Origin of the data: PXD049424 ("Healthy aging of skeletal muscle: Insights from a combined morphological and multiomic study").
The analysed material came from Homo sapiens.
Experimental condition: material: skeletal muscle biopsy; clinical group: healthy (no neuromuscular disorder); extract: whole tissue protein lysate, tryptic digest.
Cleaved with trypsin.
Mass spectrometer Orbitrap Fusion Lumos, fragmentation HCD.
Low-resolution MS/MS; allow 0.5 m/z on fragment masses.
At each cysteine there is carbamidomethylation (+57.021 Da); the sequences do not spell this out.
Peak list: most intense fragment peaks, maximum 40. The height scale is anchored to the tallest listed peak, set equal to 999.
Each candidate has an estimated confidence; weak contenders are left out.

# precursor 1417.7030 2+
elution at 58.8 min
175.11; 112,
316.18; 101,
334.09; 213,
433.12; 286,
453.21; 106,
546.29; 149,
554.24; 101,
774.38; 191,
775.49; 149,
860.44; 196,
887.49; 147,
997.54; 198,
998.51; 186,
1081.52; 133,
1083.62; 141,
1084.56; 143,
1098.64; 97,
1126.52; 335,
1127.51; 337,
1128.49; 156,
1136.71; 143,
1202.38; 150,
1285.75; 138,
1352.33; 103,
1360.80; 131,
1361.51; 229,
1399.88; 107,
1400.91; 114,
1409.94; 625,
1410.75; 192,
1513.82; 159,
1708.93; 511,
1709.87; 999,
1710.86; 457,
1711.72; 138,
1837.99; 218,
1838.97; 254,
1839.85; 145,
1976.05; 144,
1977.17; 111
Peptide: DSMVIQWHEPVNNGGSPVIGYHLER (prob. 90%)
Formula: C125H188N36O38S | Calculated monoisotopic mass: 2833.3606 Da | Intensity explained: 40% | Bonds covered: 11 of 24 | Protein match: Titin (TTN, Q8WZ42) | Organism: Homo sapiens | Stretches of unproven order: D1-M3, P10-S16, P17-V18, G20-Y21, H22-R25
Fragment annotation:
  175.11 y1 or a2
  316.18 b3-H2O
  334.09 b3
  433.12 b4
  546.29 b5
  554.24 y4
  774.38 y6
  860.44 b7
  887.49 y7
  997.54 b8
  1081.52 y19++
  1083.62 y9
  1098.64 a9
  1126.52 b9
  1708.93 y16
  1837.99 y17
  1838.97 y17 iso1